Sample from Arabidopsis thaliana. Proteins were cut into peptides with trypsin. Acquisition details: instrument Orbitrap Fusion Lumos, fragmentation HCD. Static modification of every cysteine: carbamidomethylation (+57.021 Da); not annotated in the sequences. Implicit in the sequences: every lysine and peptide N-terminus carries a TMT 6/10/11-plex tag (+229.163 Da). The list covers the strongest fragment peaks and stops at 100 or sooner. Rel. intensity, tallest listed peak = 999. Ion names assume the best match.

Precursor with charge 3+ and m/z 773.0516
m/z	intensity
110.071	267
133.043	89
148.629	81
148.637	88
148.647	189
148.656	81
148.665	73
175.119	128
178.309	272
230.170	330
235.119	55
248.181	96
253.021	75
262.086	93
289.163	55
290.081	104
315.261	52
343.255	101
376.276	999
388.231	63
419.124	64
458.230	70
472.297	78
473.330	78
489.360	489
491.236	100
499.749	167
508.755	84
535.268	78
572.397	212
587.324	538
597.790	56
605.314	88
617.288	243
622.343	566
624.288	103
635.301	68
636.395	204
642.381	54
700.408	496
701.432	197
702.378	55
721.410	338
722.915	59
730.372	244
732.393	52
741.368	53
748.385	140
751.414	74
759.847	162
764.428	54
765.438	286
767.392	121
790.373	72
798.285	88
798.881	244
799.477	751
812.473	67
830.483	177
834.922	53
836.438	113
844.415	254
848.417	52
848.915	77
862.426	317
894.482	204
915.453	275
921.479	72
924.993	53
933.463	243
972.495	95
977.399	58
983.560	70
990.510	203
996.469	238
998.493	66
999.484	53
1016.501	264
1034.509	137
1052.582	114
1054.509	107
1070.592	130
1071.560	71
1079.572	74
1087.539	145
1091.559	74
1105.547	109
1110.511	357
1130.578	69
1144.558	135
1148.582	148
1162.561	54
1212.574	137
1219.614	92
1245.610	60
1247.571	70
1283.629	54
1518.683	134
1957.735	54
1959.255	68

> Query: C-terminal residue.
R = arginine.

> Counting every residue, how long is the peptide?
18 residues.

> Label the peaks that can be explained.
y1 +R	175.119
y2 +N	289.163
y3 +V	388.231
y5 +PH	622.343
y6 +V	721.410
y7 +D	836.438
y8 +C	996.469
y9 +N	1110.511
y10 +H	1247.571
y10++	624.288
y13 +PSS	1518.683
y13++	759.847
b1 +L	343.255
b2 +E	472.297
b3 +D	587.324
b4 +I	700.408
b5 +V	799.477
b7 +PS	983.560
b8 +S	1070.592
b11++ +HNC	741.368
b12++ +D	798.881
b13++ +V	848.417
y5-NH3	605.314
b8-H2O	1052.582
b12-NH3++	790.373
a1	315.261
immonium H	110.071
immonium C(cam)	133.043
tag ion	230.170
b13++ iso1	848.915

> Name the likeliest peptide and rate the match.
LEDIVPSSHNCDVPHVNR, probability 90%